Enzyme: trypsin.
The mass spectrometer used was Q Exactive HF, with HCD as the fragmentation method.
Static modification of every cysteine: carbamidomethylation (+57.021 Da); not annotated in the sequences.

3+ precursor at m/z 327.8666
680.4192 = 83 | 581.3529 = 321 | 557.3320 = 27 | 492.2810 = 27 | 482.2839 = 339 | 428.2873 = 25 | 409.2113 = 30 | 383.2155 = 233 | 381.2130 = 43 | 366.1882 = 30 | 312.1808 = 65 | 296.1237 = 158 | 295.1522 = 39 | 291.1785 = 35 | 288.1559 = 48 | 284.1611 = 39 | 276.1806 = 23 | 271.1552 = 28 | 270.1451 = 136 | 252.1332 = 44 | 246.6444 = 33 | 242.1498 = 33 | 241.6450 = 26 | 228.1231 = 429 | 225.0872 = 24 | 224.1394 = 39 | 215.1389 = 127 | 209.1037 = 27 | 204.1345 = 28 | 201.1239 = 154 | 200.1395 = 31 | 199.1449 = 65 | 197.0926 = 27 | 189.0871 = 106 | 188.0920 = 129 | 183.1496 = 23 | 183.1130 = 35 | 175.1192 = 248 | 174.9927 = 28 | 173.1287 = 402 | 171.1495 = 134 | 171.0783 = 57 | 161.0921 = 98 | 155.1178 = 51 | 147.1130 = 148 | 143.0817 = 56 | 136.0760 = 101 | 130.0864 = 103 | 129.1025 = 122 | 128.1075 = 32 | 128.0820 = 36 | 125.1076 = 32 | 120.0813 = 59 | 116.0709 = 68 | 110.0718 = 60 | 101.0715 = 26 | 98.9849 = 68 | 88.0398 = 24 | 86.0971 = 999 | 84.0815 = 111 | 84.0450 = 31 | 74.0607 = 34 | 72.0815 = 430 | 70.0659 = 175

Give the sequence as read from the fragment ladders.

The neutral mass calculated from the precursor m/z 327.8666 and charge 3+ is 980.578 Da.

Take water plus a proton (19.018) as the start and read the y series from the C-terminus:
y1 175.1192: +156.1014 = R
y2 312.1808: +137.0616 = H
y3 383.2155: +71.0347 = A
y4 482.2839: +99.0684 = V
y5 581.3529: +99.0690 = V
y6 680.4192: +99.0663 = V
Subtract the last y ion from the whole peptide (MH+): 301.17 = an open gap

Partial sequence: <gap 301.17>VVVAHR.

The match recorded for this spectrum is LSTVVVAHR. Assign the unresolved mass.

- LST: calculated 301.164, observed 301.17
The peptide's calculated mass is 980.577 Da.

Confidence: almost certain, 99%
Peak assignments: 86.0971 = immonium L/I; 72.0815 = immonium V; 173.1287 = a2; 482.2839 = y4; 581.3529 = y5; 175.1192 = y1; 383.2155 = y3; 201.1239 = b2; 270.1451 = internal STV-H2O; 171.1495 = internal VV-CO; 189.0871 = internal ST; 161.0921 = internal ST-CO; 680.4192 = y6; 199.1449 = internal VV; 312.1808 = y2; 110.0718 = immonium H; 171.0783 = internal ST-H2O; 288.1559 = internal STV; 295.1522 = y2-NH3; 284.1611 = b3-H2O; 291.1785 = y5++; 183.1130 = b2-H2O; 74.0607 = immonium T; 366.1882 = y3-NH3; 209.1037 = internal AH; 241.6450 = y4++